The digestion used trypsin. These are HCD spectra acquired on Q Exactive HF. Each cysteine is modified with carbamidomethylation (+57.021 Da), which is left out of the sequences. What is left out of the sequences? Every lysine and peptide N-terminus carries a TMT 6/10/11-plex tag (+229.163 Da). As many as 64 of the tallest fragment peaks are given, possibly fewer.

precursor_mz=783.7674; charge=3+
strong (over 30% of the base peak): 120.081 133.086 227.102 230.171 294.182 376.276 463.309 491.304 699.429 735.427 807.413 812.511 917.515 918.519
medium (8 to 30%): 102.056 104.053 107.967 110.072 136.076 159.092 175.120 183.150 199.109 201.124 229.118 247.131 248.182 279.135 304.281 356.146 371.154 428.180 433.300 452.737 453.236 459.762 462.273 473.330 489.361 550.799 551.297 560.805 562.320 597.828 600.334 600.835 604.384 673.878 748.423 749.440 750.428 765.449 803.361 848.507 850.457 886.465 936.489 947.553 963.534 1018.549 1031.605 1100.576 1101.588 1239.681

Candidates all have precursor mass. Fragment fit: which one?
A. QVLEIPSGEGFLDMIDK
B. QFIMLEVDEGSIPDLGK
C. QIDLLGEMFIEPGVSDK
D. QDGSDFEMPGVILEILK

A
Matching the b and y ions to the spectrum gives 9 for A, 2 for B, 4 for C and 2 for D.

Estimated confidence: 99%
Ion assignments:
* 102.06 = E immonium
* 104.05 = M immonium
* 120.08 = F immonium
* 230.17 = whole tag
* 294.18 = y3-NH3^2
* 371.15 = int(PSGE)
* 376.28 = y1
* 428.18 = int(PSGEG)
* 491.30 = y2
* 604.38 = y3
* 699.43 = b4
* 735.43 = y4
* 812.51 = b5
* 850.46 = y5
* 963.53 = y6
* 1239.68 = b10